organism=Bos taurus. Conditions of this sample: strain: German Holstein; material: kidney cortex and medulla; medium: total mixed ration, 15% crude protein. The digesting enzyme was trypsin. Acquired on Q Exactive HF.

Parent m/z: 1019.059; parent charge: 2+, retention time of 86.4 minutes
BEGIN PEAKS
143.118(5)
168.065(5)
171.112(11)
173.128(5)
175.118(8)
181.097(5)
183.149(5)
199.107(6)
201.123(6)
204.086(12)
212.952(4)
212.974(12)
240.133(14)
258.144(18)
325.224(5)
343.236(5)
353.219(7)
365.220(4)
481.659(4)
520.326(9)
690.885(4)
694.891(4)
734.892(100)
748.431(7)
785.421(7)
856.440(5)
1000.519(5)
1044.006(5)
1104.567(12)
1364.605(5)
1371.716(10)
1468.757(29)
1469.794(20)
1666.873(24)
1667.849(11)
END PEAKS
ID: GISLPTPPGLSPGDLDVFVR
Assignment confidence: firm, 99%
Calculated monoisotopic mass: 2036.0942 Da | Cleavages seen: 10 of 19 | From protein: Coiled-coil and C2 domain-containing protein 1A (CC2D1A, A0AAA9S628) | Observed mass: 2036.103 Da
Labelled peaks:
BEGIN PEAKS
143.118(5) <a2+>
168.065(5) <?>
171.112(11) <b2+>
173.128(5) <int. IS-CO>
175.118(8) <y1+>
181.097(5) <int. PT-H2O>
183.149(5) <?>
199.107(6) <int. PT>
201.123(6) <int. IS>
204.086(12) <?>
212.952(4) <?>
212.974(12) <?>
240.133(14) <b3-H2O+>
258.144(18) <b3+>
325.224(5) <?>
343.236(5) <?>
353.219(7) <b4-H2O+>
365.220(4) <int. PPGL>
481.659(4) <?>
520.326(9) <y4+>
690.885(4) <?>
694.891(4) <?>
734.892(100) <y14++>
748.431(7) <y6+>
785.421(7) <y15++>
856.440(5) <?>
1000.519(5) <y9-NH3+>
1044.006(5) <?>
1104.567(12) <y10+>
1364.605(5) <?>
1371.716(10) <y13+>
1468.757(29) <y14+>
1469.794(20) <?>
1666.873(24) <y16+>
1667.849(11) <?>
END PEAKS